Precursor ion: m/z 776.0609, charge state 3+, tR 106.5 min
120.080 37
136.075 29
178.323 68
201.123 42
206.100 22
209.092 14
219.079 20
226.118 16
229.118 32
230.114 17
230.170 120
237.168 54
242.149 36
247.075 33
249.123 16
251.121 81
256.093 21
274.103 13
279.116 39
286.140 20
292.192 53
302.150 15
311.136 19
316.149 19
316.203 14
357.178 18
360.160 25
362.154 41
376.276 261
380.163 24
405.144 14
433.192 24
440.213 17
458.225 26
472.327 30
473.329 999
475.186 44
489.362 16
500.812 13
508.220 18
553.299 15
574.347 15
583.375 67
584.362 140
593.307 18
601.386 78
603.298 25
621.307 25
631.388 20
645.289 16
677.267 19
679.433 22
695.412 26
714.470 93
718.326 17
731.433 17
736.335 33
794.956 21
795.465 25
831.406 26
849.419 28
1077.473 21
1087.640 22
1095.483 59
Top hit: MFTAGIDLMDMASDILQPK(tmt)
How sure: 0.99
Mods: a TMT 6/10/11-plex tag on K19
Elemental formula: C99[13C]4H169N22[15N]O31S3
Calculated mass: 2325.1622 Da
Intensity explained: 83%
Species: Homo sapiens
Order taken from the database: M1-F2, A4-G5, M9-D10, M11-I15
Explained peaks: y1 = 376.276; y2 = 473.329; y2²⁺ = 237.168; y3 = 601.386; y4 = 714.470; b2 = 279.116; b3 = 380.163; b5 = 508.220; b6 = 621.307; b7 = 736.335; b8 = 849.419; b10 = 1095.483; y3-H2O = 583.375; y3-NH3 = 584.362; b3-H2O = 362.154; b4-H2O = 433.192; b6-H2O = 603.298; b7-H2O = 718.326; b8-H2O = 831.406; b10-H2O = 1077.473; a2 = 251.121; a6 = 593.307; ID-CO internal = 201.123; MD-CO internal = 219.079; QP internal = 226.118; ID internal = 229.118; TAG internal = 230.114; LQ internal = 242.149; MD internal = 247.075; FT internal = 249.123; ASD-H2O internal = 256.093; ASD internal = 274.103; GID internal = 286.140; SDI internal = 316.149; AGID internal = 357.178; DLM internal = 360.160; DMAS internal = 405.144; DLMD internal = 475.186; imm. F = 120.080; intact tag = 230.170

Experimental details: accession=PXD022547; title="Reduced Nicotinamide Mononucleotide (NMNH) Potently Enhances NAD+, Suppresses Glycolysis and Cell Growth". Sample from Homo sapiens. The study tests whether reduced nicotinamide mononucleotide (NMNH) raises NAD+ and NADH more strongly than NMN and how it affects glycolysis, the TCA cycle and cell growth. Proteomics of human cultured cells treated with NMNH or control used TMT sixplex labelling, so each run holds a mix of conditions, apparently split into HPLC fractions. Sample conditions: material: cultured cells. The protease here was trypsin. The instrument in this experiment was Orbitrap Fusion Lumos; ions were fragmented by HCD.